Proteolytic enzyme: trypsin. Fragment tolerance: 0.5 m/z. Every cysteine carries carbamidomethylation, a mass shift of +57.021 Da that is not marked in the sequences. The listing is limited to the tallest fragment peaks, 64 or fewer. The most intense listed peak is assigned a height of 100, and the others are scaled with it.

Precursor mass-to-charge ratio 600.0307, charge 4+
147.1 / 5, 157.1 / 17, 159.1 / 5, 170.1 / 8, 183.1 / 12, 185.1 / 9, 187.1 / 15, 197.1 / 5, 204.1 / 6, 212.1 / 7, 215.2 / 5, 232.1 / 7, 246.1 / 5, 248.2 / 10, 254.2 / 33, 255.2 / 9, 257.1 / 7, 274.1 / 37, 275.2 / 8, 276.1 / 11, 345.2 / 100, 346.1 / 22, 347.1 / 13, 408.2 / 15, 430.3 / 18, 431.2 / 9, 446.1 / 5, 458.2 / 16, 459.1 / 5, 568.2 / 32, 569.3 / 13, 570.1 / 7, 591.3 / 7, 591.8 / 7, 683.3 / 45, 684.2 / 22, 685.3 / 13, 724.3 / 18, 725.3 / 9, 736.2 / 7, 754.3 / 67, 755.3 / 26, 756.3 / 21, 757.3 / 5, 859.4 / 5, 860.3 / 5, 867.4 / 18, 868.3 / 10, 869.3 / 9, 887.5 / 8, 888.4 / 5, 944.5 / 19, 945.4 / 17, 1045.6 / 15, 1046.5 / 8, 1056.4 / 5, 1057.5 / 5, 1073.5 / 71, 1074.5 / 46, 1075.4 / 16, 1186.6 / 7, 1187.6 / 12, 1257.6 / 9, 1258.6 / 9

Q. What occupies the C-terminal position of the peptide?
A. Residue: lysine (K).

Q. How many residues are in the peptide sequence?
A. 20 amino acid residues.

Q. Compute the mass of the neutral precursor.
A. 2396.094 Da [(m/z − 1.00728) × 4].

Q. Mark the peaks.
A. 345.2 b3 | 754.3 y6 | 683.3 y5 | 274.1 b2 | 568.2 y4 | 755.3 y6+i | 684.2 y5+i | 867.4 y7 | 458.2 b4 | 408.2 y3 | 569.3 y4+i | 868.3 y7+i | 248.2 y2 | 736.2 y6-18 | 591.3 b10^2 | 246.1 a2 | 459.1 b4+i | 147.1 y1

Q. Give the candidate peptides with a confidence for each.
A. LCAIPNLRENYGELADCCTK
Probability: 99%
Lower-ranked matches: n/a

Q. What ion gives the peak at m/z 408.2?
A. The peak at m/z 408.2 belongs to y3, i.e. the last 3 residues (CTK), charge 1+.

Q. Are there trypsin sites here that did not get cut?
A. 1 (after R8).

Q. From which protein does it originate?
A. Albumin (Alb, P07724), residues 98 to 117.

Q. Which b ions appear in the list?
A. b2, b3, b4 and b10.